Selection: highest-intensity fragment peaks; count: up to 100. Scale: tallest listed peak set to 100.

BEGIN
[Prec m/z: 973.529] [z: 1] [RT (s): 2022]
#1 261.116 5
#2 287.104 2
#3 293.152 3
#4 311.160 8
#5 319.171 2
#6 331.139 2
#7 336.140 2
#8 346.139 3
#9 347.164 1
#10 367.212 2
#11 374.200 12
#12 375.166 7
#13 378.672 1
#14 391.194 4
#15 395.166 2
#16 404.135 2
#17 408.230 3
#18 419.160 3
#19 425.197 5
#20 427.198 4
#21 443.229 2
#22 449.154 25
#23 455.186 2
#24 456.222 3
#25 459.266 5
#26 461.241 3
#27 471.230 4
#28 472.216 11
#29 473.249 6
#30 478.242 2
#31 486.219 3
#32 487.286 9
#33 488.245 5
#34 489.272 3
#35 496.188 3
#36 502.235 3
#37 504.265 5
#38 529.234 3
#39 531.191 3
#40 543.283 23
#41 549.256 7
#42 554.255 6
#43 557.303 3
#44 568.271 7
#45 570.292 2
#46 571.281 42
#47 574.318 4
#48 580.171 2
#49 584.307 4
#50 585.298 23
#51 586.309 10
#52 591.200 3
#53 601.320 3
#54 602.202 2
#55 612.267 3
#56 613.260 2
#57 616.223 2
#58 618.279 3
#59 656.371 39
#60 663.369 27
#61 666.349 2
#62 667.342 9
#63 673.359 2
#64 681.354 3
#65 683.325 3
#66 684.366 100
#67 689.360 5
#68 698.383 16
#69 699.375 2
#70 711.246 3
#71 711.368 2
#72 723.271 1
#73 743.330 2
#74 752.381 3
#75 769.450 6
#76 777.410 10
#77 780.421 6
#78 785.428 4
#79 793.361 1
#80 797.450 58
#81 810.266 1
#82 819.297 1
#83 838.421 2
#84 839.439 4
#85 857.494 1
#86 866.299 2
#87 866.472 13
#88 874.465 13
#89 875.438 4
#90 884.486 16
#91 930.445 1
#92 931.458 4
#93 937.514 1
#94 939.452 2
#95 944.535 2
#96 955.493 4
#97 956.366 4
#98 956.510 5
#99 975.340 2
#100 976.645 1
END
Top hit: VPNPYIISA (confidence 99%)
Molecular formula: C46H72N10O13
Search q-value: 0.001
Residues whose order the peaks leave open: none
Ions assigned: int(PYI) 374.200, int(NPY) 375.166, b4-NH3 391.194, b4 408.230, int(PNPY) 472.216, int(PYII) 487.286, int(NPYI) 488.245, a5 543.283, b5-NH3 554.255, b5 571.281, int(PYIIS) 574.318, int(PNPYI) 585.298, int(PNPYI) 13C 586.309, a6 656.371, y6 663.369, b6-H2O 666.349, b6-NH3 667.342, b6 684.366, int(PNPYII) 698.383, int(PNPYII) 13C 699.375, a7 769.450, y7 777.410, b7-NH3 780.421, b7 797.450, b8-H2O 866.472, y8 874.465, b8 884.486, p-NH3 956.510

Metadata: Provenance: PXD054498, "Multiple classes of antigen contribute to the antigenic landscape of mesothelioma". Organism: Homo sapiens. Enzyme: none (no digestion step). Analysis was carried out on Bruker Daltonics timsTOF series.